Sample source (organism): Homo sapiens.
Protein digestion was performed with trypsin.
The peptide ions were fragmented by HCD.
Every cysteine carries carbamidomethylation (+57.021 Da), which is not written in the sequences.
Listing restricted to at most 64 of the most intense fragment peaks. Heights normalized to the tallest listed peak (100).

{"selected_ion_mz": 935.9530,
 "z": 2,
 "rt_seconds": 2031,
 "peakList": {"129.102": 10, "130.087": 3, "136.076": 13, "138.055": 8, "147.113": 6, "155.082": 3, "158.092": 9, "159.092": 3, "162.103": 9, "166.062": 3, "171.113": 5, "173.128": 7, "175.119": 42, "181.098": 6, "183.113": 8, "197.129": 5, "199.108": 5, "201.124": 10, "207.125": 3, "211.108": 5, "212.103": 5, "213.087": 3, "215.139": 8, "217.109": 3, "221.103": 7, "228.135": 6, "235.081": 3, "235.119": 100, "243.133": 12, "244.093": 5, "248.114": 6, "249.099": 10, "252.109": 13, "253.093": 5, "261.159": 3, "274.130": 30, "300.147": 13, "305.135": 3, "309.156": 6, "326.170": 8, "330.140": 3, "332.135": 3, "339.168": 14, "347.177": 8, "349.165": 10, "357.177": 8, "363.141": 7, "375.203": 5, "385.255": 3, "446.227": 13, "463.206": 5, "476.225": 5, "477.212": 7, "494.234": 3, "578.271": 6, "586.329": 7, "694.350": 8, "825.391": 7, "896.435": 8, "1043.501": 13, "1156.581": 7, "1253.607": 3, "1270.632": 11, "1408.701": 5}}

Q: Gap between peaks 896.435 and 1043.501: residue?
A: Observed 147.066, residue mass 147.068, matched to phenylalanine (F).

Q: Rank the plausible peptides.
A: HPTQHNLFAMSLFGDR
Probability: 0.99

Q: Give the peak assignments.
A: 158.09 y1-NH3, 175.12 y1, 207.13 a2, 217.11 b2-H2O, 235.12 b2, 330.14 y3-NH3, 375.20 int(NLF), 476.23 y4-H2O, 477.21 y4-NH3, 494.23 y4, 578.27 int(PTQHN), 694.35 y6, 825.39 y7, 896.44 y8, 1043.50 y9, 1156.58 y10, 1253.61 y11-NH3, 1270.63 y11

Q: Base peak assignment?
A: Peak at m/z 235.119, assigned b2: the first 2 residues (HP), charge 1+.